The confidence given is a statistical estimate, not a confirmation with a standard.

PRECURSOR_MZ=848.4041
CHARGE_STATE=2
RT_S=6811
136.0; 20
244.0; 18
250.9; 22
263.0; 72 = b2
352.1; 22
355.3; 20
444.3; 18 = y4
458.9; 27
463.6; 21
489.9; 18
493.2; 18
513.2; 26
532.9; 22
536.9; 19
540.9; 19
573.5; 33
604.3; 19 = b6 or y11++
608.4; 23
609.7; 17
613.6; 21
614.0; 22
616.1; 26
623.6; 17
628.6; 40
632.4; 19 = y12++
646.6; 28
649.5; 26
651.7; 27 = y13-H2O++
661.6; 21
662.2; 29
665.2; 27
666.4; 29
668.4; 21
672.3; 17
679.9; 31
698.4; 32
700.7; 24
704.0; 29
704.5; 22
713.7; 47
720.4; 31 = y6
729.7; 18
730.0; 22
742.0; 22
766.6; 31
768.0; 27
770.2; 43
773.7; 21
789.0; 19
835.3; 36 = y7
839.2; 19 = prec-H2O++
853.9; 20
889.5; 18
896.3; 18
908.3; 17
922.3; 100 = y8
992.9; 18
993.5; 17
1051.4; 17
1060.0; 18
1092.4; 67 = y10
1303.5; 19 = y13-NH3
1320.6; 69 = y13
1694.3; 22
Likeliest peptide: DM(+15.99)LGGNGISDEFGVIR (0.99)
Intensity explained: 29% | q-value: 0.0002 | Stretches of unproven order: D1-M2, G5-N6, G7-I8, E11-F12, G13-R16

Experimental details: Sampled organism(s): Cupriavidus necator H16. Cupriavidus necator was grown in bioreactors on different H2:CO2 gas ratios (1:1, 3:1, 8:1) to study single cell protein and PHB production. Cell pellets were sampled on days 0, 1 and 7 for label-free proteomics to compare protein expression across gas ratios and time. The sample: strain: H16 (ATCC 17699); material: cell pellet; medium: defined minimal medium DSM 55 modified. Protease for the digest: trypsin. Run on Orbitrap Fusion Lumos. The fragment scans are low resolution (about ±0.5 m/z).